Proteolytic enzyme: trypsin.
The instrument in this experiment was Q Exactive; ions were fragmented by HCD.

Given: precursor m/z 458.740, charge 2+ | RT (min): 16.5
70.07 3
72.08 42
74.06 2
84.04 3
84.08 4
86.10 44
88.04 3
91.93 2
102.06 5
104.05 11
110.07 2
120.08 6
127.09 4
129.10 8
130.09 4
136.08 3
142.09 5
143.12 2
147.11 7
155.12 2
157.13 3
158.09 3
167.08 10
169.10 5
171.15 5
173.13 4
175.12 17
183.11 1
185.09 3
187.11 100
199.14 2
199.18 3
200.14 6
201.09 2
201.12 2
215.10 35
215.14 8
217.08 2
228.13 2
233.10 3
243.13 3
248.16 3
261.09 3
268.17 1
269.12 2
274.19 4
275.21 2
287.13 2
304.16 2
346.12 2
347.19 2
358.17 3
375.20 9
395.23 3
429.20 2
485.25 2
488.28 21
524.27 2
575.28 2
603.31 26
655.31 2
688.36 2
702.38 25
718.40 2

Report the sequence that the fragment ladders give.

The 2+ precursor ion, m/z 458.740, has neutral mass 915.465 Da.

y series, reading in from the C-terminus, initial value water plus a proton (19.018):
y1 175.12: +156.10 = R
y2 304.16: +129.04 = E
y3 375.20: +71.04 = A
y4 488.28: +113.08 = L/I
y5 603.31: +115.03 = D
y6 702.38: +99.07 = V
From: last y ion; to: whole peptide (MH+); difference: 214.09 = tentatively D + V, order unknown

From a start of one proton (1.007), the b ions read from the N-terminal end:
b2 215.10: +214.09 = tentatively D + V, order unknown
b4 429.20: +214.10 = tentatively D + V, order unknown

These steps get as far as [214.09 Da]VDLAER, leaving the gaps open. Mass does not tell L from I, so L stands for either.

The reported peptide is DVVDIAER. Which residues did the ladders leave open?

DV accounts for the 214.09 gap (calc. 214.095).
Total: 915.466 Da calculated, 915.465 Da from the precursor.

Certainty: 0.99
Marked peaks: 72.08 [Imm-V], 84.04 [Imm-E-H2O], 86.10 [Imm-L/I], 88.04 [a1], 102.06 [Imm-E], 158.09 [y1-NH3], 171.15 [internal-VV-CO], 175.12 [y1], 187.11 [a2], 199.14 [internal-VV], 201.09 [internal-AE], 215.10 [b2], 287.13 [y2-NH3], 304.16 [y2], 358.17 [y3-NH3], 375.20 [y3], 429.20 [b4], 488.28 [y4], 524.27 [b5-H2O], 603.31 [y5], 702.38 [y6]